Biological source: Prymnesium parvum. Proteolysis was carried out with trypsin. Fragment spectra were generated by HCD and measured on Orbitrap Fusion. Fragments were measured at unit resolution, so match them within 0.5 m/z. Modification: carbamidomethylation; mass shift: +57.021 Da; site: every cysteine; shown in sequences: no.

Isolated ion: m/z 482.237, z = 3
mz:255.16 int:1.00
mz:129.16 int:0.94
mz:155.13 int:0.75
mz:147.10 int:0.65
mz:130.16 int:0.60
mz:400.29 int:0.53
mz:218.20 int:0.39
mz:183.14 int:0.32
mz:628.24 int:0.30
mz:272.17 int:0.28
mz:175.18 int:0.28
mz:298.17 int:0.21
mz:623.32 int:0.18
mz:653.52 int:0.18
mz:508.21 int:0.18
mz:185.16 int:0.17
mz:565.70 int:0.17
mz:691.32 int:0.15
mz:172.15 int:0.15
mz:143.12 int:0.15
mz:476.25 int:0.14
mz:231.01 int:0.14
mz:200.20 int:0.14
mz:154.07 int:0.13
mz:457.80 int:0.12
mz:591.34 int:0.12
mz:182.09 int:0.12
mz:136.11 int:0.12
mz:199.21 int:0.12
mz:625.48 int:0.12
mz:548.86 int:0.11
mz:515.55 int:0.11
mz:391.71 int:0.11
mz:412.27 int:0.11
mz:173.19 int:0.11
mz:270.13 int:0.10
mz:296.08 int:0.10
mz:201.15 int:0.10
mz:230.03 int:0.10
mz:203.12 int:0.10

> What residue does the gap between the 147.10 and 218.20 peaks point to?
Spacing 71.10 -> alanine (A), residue mass 71.04.

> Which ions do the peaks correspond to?
147.10 = y1, 218.20 = y2, 515.55 = y5, 400.29 = y7++, 457.80 = y8++, 508.21 = y9++, 565.70 = y10++, 623.32 = y11++, 129.16 = y1-H2O, 182.09 = b2-H2O, 183.14 = b2-NH3, 298.17 = b3-NH3, 412.27 = b4-H2O, 172.15 = a2, 200.20 = b2 or y2-H2O

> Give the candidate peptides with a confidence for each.
QADDTDQRPSLAK
Match probability: 0.99
Other contenders: n/a

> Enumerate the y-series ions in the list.
y1, y2, y5, y7, y8, y9, y10 and y11.